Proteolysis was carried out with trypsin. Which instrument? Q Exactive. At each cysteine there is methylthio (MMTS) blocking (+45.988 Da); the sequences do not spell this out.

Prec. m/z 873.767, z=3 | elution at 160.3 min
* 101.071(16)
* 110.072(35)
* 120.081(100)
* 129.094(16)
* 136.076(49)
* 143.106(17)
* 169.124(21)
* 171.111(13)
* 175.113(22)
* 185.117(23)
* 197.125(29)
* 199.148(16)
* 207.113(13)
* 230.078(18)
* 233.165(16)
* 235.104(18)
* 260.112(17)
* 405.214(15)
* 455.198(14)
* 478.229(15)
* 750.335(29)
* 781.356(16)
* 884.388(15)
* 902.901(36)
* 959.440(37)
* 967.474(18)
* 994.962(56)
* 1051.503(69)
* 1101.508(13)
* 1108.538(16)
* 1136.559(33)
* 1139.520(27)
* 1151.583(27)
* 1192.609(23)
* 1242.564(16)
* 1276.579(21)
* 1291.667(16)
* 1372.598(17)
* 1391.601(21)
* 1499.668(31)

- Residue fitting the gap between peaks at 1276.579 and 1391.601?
  Taking the difference yields 115.022, in agreement with aspartate (D), residue mass 115.027.

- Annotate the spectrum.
  immonium H at 110.072, immonium F at 120.081, int LG at 171.111, a2 at 207.113, b2 at 235.104, b4 at 405.214, y15^2 at 781.356, y17^2 at 902.901, y18^2 at 959.440, y9 at 967.474, y19^2 at 994.962, y20^2 at 1051.503, y22^2 at 1136.559, y11 at 1139.520, y12 at 1276.579, y13 at 1391.601

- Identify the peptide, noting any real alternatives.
  FSLGILAINEAVDHGDTGCTLSALR (very strong)

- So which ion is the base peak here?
  The peak at m/z 120.081 is assigned to immonium F, which represents the immonium ion of phenylalanine.